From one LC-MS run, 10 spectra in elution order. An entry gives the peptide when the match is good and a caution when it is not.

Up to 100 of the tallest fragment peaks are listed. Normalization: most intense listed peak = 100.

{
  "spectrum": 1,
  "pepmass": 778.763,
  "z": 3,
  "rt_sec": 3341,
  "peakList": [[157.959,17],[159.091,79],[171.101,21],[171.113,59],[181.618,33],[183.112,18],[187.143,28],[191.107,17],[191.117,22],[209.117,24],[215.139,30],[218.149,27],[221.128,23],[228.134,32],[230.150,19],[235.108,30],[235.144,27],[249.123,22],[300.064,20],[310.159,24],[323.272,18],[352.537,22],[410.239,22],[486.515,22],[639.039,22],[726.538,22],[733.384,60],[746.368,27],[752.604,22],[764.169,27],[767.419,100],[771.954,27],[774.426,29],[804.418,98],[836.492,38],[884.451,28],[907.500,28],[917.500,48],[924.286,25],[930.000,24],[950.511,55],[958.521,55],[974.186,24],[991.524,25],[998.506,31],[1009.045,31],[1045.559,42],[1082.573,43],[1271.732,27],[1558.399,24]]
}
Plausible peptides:
1) VAFTGSTDVGKLIQLASGNTNLK, 90%
Formula: C102H172N28O34
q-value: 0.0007
Neutral mass: 2333.267 Da
Explained peaks: 733.384: y7, 804.418: y8, 917.500: y9, 1045.559: y10, 1271.732: y12, 930.000: y18++, 958.521: y19++, 1009.045: y20++, 1082.573: y21++, 171.113: b2

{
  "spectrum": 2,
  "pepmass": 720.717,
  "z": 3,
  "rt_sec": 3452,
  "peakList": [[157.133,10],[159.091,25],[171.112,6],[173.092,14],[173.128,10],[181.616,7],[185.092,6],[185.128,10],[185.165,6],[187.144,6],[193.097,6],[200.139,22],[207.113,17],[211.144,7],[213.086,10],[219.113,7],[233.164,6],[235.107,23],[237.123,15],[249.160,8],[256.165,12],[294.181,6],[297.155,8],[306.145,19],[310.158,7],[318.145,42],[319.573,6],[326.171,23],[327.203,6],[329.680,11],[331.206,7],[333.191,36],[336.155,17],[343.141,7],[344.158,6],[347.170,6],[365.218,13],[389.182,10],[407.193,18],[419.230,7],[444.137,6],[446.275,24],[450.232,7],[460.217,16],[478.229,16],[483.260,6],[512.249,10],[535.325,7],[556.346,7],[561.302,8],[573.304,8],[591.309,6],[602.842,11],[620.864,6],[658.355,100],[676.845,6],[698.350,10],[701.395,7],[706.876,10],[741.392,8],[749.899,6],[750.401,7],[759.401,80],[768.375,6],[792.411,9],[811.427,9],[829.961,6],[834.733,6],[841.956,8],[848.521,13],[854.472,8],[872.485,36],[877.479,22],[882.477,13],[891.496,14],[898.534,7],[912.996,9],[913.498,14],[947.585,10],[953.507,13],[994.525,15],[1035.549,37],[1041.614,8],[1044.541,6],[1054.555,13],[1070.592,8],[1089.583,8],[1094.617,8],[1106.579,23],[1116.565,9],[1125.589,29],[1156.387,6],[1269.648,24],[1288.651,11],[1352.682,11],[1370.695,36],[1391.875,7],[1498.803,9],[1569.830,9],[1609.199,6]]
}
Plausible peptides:
1) ATYAAIAKTYAYLTPDLWK, 99%
Formula: C104H154N22O28
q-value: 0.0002
Neutral mass: 2159.129 Da
Explained peaks: 333.191: y2, 446.275: y3, 561.302: y4, 658.355: y5, 329.680: y5++, 759.401: y6, 872.485: y7, 1035.549: y8, 1106.579: y9, 1269.648: y10, 1370.695: y11, 1498.803: y12, 749.899: y12++, 1569.830: y13, 841.956: y14++, 877.479: y15++, 912.996: y16++, 994.525: y17++, 173.092: b2, 336.155: b3, 407.193: b4, 478.229: b5, 591.309: b6, 891.496: b9, 1054.555: b10, 1125.589: b11, 1288.651: b12, 741.392: y6-H2O, 854.472: y7-H2O, 1352.682: y11-H2O, 676.845: y11-H2O++, 318.145: b3-H2O, 389.182: b4-H2O, 460.217: b5-H2O, 573.304: b6-H2O, 450.232: a5, 157.133: AI-CO internal, 185.092: PD-CO internal, 185.128: AI internal, 200.139: AK internal, 207.113: YA-CO internal, 213.086: PD internal, 235.107: YA internal, 256.165: AAI internal, 306.145: YAA internal, 326.171: PDL internal, 327.203: AAIA internal, 419.230: YAAI internal, 512.249: PDLW internal, 159.091: imm(W), 750.401: y12++ M+1, 913.498: y16++ M+1

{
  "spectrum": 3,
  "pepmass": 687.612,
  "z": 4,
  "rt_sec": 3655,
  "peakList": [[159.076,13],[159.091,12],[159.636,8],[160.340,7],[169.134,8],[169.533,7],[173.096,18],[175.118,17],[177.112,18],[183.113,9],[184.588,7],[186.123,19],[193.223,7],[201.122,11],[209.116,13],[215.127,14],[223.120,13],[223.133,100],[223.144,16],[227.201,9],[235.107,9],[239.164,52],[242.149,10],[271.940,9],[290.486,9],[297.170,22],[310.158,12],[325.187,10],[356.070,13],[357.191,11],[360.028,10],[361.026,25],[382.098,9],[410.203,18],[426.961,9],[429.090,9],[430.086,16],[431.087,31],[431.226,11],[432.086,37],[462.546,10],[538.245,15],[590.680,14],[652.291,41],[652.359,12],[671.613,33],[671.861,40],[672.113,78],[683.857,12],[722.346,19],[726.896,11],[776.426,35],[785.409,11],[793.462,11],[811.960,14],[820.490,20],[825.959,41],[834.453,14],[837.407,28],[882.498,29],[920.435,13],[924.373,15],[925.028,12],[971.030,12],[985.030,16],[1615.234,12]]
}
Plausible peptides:
1) [Gln->pyro-Glu]-QMQNIRTSLRGLAVVLM[Oxidation]GKNTMMR, 90%
Formula: C114H203N37O33S4
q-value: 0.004
Neutral mass: 2746.419 Da
Explained peaks: 175.118: y1, 538.245: y4, 652.291: y5, 837.407: y7, 683.857: y12++, 726.896: b13++, 776.426: b14++, 825.959: b15++, 882.498: b16++, 410.203: y7-H2O++, 671.613: precursor-CH4SO++++, 242.149: GLA internal, 671.861: precursor-CH4SO++++ M+1, 672.113: precursor-CH4SO++++ M+2

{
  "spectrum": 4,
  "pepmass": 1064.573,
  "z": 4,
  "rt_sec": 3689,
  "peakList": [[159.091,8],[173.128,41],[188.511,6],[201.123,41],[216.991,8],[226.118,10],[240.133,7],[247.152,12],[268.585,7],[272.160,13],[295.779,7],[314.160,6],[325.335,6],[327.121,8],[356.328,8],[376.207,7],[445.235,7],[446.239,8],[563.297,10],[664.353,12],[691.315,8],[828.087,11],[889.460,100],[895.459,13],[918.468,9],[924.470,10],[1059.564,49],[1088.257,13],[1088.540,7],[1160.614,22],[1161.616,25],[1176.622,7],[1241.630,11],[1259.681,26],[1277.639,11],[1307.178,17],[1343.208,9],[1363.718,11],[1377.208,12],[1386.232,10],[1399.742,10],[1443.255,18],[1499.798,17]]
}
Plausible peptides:
1) TVAPLNEMIQRLKQKQNFGEDEVTIIVTGLPQTSETVK, 60%
Neutral mass: 4254.263 Da
Explained peaks: 563.297: y5, 664.353: y6, 889.460: y8, 445.235: y8++, 1059.564: y10, 1160.614: y11, 1259.681: y12, 201.123: b2, 272.160: b3, 1377.208: b24-NH3++, 173.128: a2, 226.118: PQ internal, 1161.616: y11 M+1

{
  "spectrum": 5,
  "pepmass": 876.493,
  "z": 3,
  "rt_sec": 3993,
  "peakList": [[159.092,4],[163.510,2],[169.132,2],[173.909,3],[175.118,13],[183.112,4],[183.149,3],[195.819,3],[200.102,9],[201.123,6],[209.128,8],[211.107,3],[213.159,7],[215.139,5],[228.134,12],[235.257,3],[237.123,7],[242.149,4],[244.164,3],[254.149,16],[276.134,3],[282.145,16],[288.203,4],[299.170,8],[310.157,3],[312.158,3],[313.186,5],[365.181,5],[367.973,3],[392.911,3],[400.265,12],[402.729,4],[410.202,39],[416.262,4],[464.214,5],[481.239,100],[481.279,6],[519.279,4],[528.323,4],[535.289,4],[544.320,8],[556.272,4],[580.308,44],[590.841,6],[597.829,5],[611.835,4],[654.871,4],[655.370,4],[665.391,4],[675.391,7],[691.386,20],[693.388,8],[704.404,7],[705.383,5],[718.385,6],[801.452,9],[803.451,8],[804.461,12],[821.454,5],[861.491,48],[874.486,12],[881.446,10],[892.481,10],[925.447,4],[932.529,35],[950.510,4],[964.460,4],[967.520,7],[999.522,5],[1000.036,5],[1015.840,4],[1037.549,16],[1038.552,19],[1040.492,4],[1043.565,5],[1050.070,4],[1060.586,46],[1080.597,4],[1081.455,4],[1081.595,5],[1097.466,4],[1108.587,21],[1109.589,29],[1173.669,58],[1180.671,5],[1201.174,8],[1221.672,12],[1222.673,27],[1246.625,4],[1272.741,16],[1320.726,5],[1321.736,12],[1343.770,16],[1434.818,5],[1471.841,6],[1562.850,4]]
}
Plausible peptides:
1) LNPNDTKVLAQLVIAYAQFQPKR, 90%
Formula: C120H195N33O33
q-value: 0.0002
Neutral mass: 2626.457 Da
Explained peaks: 175.118: y1, 400.265: y3, 528.323: y4, 675.391: y5, 803.451: y6, 874.486: y7, 1037.549: y8, 519.279: y8++, 1108.587: y9, 1221.672: y10, 1320.726: y11, 228.134: b2, 597.829: b11++, 211.107: b2-NH3, 1038.552: y8 M+1

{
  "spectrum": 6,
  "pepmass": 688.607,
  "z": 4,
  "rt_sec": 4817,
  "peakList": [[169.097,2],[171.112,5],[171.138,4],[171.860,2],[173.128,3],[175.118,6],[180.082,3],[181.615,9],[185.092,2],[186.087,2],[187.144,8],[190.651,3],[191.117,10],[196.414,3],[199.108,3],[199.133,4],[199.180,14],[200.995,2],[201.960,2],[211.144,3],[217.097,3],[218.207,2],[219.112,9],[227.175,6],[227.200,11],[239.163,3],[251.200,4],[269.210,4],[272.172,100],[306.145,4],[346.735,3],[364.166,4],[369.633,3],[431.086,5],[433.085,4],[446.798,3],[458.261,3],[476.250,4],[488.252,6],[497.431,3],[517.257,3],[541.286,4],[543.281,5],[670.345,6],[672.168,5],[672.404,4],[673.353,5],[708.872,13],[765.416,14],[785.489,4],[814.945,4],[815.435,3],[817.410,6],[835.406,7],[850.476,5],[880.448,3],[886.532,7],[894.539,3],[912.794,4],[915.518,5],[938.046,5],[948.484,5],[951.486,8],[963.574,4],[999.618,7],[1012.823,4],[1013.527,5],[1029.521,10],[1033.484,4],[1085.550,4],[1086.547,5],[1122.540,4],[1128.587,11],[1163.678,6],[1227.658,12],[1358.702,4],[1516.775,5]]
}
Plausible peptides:
1) IIGADAEFFSAMVVDAAQSVKITDPR, 90%
Formula: C122H195N31O39S
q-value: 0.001
Neutral mass: 2750.399 Da
Explained peaks: 175.118: y1, 272.172: y2, 488.252: y4, 915.518: y8, 458.261: y8++, 815.435: y15++, 227.175: b2, 670.345: b7, 817.410: b8, 1122.540: b11, 1033.484: b10-H2O, 199.180: a2, 306.145: FSA internal

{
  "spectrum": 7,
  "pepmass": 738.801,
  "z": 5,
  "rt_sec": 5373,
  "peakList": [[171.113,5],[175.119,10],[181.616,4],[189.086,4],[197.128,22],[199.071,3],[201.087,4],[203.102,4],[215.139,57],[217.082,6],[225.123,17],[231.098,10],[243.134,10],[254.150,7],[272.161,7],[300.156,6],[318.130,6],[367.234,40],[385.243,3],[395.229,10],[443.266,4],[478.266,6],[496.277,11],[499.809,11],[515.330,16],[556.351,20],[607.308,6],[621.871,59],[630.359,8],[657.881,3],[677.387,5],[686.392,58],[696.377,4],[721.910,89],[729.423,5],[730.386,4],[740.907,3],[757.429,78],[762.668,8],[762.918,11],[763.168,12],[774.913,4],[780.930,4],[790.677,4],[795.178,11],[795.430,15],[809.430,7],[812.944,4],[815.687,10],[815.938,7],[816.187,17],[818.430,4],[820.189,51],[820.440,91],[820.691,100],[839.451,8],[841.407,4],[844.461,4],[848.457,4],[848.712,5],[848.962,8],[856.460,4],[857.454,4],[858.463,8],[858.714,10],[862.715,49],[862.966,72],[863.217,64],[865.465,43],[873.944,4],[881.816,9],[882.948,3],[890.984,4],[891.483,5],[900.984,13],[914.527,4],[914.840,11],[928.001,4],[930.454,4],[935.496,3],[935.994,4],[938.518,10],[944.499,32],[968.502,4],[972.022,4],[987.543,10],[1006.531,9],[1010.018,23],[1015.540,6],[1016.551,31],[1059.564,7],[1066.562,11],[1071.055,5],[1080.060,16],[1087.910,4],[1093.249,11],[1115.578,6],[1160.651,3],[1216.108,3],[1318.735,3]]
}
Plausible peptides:
1) ELGITESFAVKRQVLMSASEAAEMILRVDNIIR, 99%
Formula: C160H273N45O50S2
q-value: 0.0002
Neutral mass: 3688.969 Da
Explained peaks: 175.119: y1, 515.330: y4, 630.359: y5, 729.423: y6, 443.266: y7++, 499.809: y8++, 556.351: y9++, 621.871: y10++, 686.392: y11++, 721.910: y12++, 757.429: y13++, 865.465: y15++, 900.984: y16++, 944.499: y17++, 1010.018: y18++, 1066.562: y19++, 881.816: y23+++, 914.840: y24+++, 938.518: y25+++, 987.543: y26+++, 1016.551: y27+++, 1059.564: y28+++, 1093.249: y29+++, 243.134: b2, 300.156: b3, 677.387: y11-H2O++, 812.944: y14-H2O++, 856.460: y15-H2O++, 935.496: y17-H2O++, 935.994: y17-NH3++, 225.123: b2-H2O, 395.229: b4-H2O, 496.277: b5-H2O, 930.454: b9-H2O, 972.022: b18-H2O++, 1015.540: b19-H2O++, 1080.060: b20-H2O++, 1115.578: b21-H2O++, 1216.108: b23-NH3++, 215.139: a2, 272.161: a3, 171.113: LG internal, 189.086: ES-CO internal, 199.071: ES-H2O internal, 201.087: EA internal, 203.102: TE-CO internal, 217.082: ES internal, 231.098: TE internal, 318.130: TES internal, 385.243: LGIT internal

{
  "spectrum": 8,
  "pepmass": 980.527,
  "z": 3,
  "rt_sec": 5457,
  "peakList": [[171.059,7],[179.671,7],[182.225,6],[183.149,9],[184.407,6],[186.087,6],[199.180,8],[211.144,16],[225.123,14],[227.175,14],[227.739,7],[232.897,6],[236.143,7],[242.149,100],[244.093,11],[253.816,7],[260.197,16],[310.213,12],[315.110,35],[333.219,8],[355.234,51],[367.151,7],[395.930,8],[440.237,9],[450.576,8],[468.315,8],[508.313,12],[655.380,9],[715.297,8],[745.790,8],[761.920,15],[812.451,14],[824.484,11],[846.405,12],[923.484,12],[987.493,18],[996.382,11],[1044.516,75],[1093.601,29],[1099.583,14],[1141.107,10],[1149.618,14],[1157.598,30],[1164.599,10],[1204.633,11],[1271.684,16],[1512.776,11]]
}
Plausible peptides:
1) IQLIENLLDKVNEM[Oxidation]IIGGGM[Oxidation]AFTFLK, 90%
Formula: C133H219N31O39S2
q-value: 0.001
Neutral mass: 2938.559 Da
Explained peaks: 260.197: y2, 508.313: y4, 655.380: y5, 987.493: y9, 1044.516: y10, 1157.598: y11, 242.149: b2, 355.234: b3, 468.315: b4, 824.484: b7, 761.920: b13++, 1093.601: y11-CH4SO, 225.123: b2-NH3, 199.180: LI-CO internal, 227.175: LI internal, 244.093: EN internal

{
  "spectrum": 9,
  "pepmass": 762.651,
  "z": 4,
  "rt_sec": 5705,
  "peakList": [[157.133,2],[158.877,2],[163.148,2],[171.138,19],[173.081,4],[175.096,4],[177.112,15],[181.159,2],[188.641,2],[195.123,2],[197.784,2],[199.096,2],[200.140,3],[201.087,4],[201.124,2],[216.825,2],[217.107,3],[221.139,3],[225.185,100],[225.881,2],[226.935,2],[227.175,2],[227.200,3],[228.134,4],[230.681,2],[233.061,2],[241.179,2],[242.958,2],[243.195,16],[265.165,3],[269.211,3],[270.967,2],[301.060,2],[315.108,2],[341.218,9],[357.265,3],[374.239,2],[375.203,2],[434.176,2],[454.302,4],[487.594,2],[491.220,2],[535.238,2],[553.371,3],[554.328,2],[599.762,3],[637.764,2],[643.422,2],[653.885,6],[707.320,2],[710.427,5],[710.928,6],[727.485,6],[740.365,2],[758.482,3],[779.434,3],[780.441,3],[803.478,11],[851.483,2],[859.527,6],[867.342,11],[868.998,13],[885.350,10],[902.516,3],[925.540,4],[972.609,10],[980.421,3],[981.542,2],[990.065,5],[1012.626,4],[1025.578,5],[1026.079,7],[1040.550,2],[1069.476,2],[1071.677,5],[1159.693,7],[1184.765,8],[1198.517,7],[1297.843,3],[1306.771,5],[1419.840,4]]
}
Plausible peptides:
1) SGHPTSC[Carbamidomethyl]ASIAEIMSVLFFQQLRLNLK, 90%
Formula: C135H219N37O39S2
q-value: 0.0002
Neutral mass: 3046.575 Da
Explained peaks: 374.239: y3, 643.422: y5, 1012.626: y8, 1159.693: y9, 1306.771: y10, 653.885: y10++, 1419.840: y11, 710.427: y11++, 803.478: y13++, 868.998: y14++, 925.540: y15++, 990.065: y16++, 1025.578: y17++, 885.350: b9, 1069.476: b11, 535.238: b11++, 1198.517: b12, 599.762: b12++, 981.542: y16-NH3++, 867.342: b9-H2O, 434.176: b9-H2O++, 980.421: b10-H2O, 341.218: LNL internal, 710.928: y11++ M+1, 1026.079: y17++ M+1

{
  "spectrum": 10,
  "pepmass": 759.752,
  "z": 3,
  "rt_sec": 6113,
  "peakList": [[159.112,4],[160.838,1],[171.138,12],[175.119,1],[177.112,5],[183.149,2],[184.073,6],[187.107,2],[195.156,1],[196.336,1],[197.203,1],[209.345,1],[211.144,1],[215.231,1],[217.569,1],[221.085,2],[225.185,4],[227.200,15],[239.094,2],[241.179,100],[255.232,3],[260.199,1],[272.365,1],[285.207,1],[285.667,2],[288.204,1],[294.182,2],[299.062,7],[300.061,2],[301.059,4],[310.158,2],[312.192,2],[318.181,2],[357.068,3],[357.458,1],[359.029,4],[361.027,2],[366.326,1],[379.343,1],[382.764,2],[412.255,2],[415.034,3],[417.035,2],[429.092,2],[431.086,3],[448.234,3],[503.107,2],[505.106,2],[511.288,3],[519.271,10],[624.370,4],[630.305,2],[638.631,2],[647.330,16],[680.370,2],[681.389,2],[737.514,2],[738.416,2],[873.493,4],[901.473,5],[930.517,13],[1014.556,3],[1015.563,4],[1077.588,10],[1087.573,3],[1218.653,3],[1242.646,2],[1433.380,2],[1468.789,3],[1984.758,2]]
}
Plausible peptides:
1) SVPLTQAIGGYIFGILQAC[Carbamidomethyl]IR, 99%
Formula: C104H169N27O28S
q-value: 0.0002
Neutral mass: 2276.234 Da
Explained peaks: 175.119: y1, 288.204: y2, 448.234: y3, 519.271: y4, 647.330: y5, 873.493: y7, 930.517: y8, 1077.588: y9, 187.107: b2, 1087.573: b11, 630.305: y5-NH3, 159.112: a2, 294.182: PLT-H2O internal, 312.192: PLT internal, 318.181: IFG internal, 412.255: GILQ internal, 511.288: PLTQA internal, 624.370: PLTQAI internal

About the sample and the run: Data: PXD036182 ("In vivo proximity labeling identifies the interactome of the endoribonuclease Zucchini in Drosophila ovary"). The sample was prepared from Drosophila melanogaster. Sample details: material: ovary; extract: streptavidin-enriched biotinylated peptides. The digest was prepared with trypsin. Instrument: Orbitrap Eclipse, HCD.